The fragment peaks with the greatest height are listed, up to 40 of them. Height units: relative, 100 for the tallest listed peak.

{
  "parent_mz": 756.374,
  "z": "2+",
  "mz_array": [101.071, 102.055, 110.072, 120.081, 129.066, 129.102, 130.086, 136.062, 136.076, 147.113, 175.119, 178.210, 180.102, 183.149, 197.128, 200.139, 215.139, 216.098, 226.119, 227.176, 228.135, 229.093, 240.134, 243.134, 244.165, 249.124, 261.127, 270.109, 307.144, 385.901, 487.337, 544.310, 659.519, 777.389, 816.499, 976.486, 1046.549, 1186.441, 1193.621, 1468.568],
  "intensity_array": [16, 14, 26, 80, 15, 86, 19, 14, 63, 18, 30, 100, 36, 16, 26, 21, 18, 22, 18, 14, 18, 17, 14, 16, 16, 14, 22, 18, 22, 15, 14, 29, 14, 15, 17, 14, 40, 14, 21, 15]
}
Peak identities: no assignments
Likeliest peptide: none found

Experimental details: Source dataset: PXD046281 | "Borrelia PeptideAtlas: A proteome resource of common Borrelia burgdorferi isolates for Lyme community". Sample origin: Borreliella burgdorferi. The sample: run type: fraction series; strain: B31-5A4; extract: total proteome, high pH reversed-phase fractionation; fraction: fraction 3.